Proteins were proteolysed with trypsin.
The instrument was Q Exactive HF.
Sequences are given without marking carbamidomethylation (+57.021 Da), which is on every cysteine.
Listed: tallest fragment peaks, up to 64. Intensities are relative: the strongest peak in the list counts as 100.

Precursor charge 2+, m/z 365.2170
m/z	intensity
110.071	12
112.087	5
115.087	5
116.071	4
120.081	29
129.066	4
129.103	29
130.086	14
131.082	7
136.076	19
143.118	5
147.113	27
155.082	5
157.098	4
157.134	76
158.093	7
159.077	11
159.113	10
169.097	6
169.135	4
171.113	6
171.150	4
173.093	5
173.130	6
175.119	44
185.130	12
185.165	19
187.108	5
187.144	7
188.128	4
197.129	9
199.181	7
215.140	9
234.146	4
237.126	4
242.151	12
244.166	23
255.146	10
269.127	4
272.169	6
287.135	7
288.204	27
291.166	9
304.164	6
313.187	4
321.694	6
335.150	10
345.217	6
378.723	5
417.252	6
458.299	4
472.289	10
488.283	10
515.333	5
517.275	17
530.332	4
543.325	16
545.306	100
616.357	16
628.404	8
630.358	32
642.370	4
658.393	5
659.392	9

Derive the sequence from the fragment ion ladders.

The 2+ precursor ion, m/z 365.2170, has neutral mass 728.419 Da.

y ions read from the C-terminal end; the starting point is water plus a proton (19.018):
y1 175.119: +156.101 = R
y2 304.164: +129.045 = perhaps E
y3 417.252: +113.088 = L/I
y4 488.283: +71.031 = A
y5 545.306: +57.023 = G
y6 658.393: +113.087 = L/I
Whole peptide (MH+) minus the last y ion: 71.03 = A

b series, read from the N-terminus, starting from a proton (1.007):
b2 185.130: +184.123 = a mass that would fit A + L/I
b3 242.151: +57.021 = G
b4 313.187: +71.036 = A
Last b ion to whole peptide (MH+, less water): 398.23 = an unresolved gap

So far the sequence reads ALGAL[129.045]R, with masses in place of the unread parts. Read L as L or I.

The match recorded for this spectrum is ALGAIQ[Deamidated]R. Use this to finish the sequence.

Gap 129.045 -> Q[Deamidated] (129.043)
Its calculated mass is 728.418 Da, and the precursor gives 728.419.

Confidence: 0.99
Interpreted peaks:
| m/z | ion |
|---|---|
| 545.306 | y5+ |
| 157.134 | a2+ |
| 175.119 | y1+ |
| 185.130 | b2+ |
| 242.151 | b3+ |
| 488.283 | y4+ |
| 287.135 | y2-NH3+ |
| 158.093 | y1-NH3+ |
| 417.252 | y3+ |
| 304.164 | y2+ |
| 658.393 | y6+ |
| 112.087 | imm(R-NH3) |
| 313.187 | b4+ |